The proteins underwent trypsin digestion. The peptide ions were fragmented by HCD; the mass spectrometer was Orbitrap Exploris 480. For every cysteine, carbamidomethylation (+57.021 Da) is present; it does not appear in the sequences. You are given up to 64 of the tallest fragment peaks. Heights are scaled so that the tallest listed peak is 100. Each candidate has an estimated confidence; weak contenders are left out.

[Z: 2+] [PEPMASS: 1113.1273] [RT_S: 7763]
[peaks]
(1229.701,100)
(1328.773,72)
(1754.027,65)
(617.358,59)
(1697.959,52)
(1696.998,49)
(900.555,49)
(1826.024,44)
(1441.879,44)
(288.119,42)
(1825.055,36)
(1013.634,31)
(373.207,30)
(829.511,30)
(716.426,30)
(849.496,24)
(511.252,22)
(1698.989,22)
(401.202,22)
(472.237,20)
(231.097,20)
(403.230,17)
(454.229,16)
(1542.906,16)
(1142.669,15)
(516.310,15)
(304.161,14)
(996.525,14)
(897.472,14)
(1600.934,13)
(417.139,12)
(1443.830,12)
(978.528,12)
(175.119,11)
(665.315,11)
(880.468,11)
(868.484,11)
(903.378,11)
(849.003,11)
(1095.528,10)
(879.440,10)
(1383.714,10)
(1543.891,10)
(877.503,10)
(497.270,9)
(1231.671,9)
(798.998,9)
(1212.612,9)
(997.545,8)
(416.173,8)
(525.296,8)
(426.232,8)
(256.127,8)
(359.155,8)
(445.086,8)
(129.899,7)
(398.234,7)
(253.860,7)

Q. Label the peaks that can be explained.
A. 175.119 -> y1; 231.097 -> b2; 256.127 -> int. PGT; 288.119 -> b3; 304.161 -> y2; 373.207 -> a4; 401.202 -> b4; 403.230 -> y3; 454.229 -> b5-18; 472.237 -> b5; 511.252 -> b6-18; 516.310 -> y4; 617.358 -> y5; 665.315 -> b8-18; 716.426 -> y6; 829.511 -> y7; 849.003 -> y16(2+); 877.503 -> y17(2+); 879.440 -> b10-18; 897.472 -> b10; 900.555 -> y8; 978.528 -> b11-18; 996.525 -> b11; 1013.634 -> y9; 1142.669 -> y10; 1212.612 -> b13; 1229.701 -> y11; 1328.773 -> y12; 1441.879 -> y13; 1542.906 -> y14; 1696.998 -> y16; 1754.027 -> y17; 1825.055 -> y18

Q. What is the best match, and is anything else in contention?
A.
1. TEGIAGPGTLVSELALVTLVER | 99%

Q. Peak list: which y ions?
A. y1, y2, y3, y4, y5, y6, y7, y8, y9, y10, y11, y12, y13, y14, y16, y17 and y18.

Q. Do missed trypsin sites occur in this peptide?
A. None present.